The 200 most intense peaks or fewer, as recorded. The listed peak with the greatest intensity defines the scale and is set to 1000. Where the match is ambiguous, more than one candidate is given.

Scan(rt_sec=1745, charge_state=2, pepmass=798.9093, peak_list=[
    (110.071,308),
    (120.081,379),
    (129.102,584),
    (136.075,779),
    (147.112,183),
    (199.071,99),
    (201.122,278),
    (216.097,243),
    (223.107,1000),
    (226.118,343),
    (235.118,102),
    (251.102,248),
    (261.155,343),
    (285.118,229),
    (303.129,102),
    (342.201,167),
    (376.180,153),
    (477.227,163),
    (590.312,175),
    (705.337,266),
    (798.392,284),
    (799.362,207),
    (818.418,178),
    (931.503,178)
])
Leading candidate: SYSQSILLDLTDNK (prob. 0.99)
Formula: C69H113N17O26; Theoretical neutral mass: 1595.8043 Da; Intensity explained: 75%; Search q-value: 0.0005; Source protein: CD109 antigen (CD109, A0A3Q2H3X2); Protein positions: 934-947
Annotated peaks: 129.102 = y1-18; 136.075 = imm. Y; 147.112 = y1; 201.122 = internal SI; 216.097 = internal SQ; 223.107 = a2; 251.102 = b2; 261.155 = y2; 285.118 = internal SQS-18; 303.129 = internal SQS; 342.201 = internal LLD; 376.180 = y3; 477.227 = y4; 590.312 = y5; 705.337 = y6; 818.418 = y7; 931.503 = y8

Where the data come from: Sample source (organism): Equus caballus. Peptides were generated by digestion with trypsin. The mass spectrometer used for acquisition was Q Exactive.